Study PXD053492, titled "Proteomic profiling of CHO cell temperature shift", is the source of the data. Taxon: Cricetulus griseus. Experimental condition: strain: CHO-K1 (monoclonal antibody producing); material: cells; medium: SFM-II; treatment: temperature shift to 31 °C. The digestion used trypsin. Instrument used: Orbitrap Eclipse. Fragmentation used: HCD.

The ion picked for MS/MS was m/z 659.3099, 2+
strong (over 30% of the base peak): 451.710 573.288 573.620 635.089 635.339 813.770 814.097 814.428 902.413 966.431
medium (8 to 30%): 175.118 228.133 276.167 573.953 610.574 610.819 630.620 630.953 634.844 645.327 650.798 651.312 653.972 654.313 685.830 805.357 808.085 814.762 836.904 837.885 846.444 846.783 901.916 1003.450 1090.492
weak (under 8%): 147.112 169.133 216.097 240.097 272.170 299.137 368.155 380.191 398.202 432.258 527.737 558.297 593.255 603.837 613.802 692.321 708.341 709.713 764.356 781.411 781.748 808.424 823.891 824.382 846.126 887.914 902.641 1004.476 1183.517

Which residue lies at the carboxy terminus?
Arginine (R)

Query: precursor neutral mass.
1316.605 Da, the result of (m/z minus 1.00728) times 2.

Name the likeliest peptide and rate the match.
  AGVSTPC[+57.0215]SGAASPR	very strong, 99%

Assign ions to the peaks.
902.413: y9, 451.710: y9^2, 175.118: y1, 650.798: prec-17^2, 1090.492: y11, 805.357: y8, 1003.450: y10, 228.133: b3, 645.327: y7, 398.202: b5-18, 272.170: y2, 216.097: int. SGA, 558.297: y6

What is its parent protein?
SLAIN motif family, member 2 (Slain2, A0A8C2QDY7), residues 52 to 65.